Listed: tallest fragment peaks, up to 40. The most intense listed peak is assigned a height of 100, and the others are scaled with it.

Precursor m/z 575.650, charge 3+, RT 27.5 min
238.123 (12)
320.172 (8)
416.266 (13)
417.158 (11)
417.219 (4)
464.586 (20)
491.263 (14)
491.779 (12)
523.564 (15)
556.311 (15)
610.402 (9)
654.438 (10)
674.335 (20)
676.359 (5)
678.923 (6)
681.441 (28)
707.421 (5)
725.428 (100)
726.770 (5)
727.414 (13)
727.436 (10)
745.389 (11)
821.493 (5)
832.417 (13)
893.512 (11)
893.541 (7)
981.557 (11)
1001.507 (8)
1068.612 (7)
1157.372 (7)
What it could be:
1) VRVVGVDPASAEEGAIR | 0.90
Modified residues: none
Elemental formula: C73H125N23O25
Theoretical neutral mass: 1723.9217 Da
Intensity explained: 46%
Bond coverage: 6 of 16
Protein match: Pilus assembly protein CpaD (cpaD, A0A0H3CB87)
Protein positions: 115-131
Organism: Caulobacter vibrioides
Order taken from the database: V1-V6, P8-A9, G14-R17
Marked peaks: 416.266: y4 | 417.158: int(SAEE) | 610.402: b6 | 674.335: y6 | 707.421: b7-H2O | 725.428: b7 | 745.389: y7 | 832.417: y8 | 893.512: b9

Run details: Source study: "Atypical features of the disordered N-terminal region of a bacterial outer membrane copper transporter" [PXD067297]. Species: Caulobacter vibrioides NA1000. The sample: strain: NA1000; medium: PYE. Peptides were generated by digestion with trypsin. Which instrument? timsTOF Pro.